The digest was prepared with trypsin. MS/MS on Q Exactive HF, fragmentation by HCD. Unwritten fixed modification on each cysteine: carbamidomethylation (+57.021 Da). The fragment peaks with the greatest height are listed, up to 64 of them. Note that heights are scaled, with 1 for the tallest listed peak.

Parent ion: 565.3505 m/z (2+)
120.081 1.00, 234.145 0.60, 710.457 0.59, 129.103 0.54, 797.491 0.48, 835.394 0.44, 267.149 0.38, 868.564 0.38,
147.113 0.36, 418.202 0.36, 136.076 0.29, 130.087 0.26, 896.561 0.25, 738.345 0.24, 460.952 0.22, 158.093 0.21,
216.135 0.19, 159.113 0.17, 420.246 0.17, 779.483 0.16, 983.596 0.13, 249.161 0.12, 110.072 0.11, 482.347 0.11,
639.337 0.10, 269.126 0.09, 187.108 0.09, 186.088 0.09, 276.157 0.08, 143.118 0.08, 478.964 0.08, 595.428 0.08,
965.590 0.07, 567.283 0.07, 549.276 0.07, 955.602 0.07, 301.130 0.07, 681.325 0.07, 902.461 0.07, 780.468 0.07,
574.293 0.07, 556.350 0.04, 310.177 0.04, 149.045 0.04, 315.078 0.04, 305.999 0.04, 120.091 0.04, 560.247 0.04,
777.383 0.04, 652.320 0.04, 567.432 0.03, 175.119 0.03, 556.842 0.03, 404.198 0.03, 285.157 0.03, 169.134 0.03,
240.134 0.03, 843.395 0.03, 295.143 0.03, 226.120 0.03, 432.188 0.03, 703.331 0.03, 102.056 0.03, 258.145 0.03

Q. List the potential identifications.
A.
1. RVIIIDSVSK: 99%

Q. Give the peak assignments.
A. y2 = 234.145; b6 = 710.457; y1-H2O = 129.103; b7 = 797.491; a8 = 868.564; y1 = 147.113; y1-NH3 = 130.087; b8 = 896.561; y2-H2O = 216.135; y4 = 420.246; b7-H2O = 779.483; b9 = 983.596; b4 = 482.347; b5 = 595.428; b9-H2O = 965.590; b7-NH3 = 780.468; precursor-H2O²⁺ = 556.350; a5 = 567.432; precursor-NH3²⁺ = 556.842

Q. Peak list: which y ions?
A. y1, y2 and y4.

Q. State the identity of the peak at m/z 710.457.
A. The m/z 710.457 peak is b6, meaning the first 6 residues (RVIIID), charge 1+.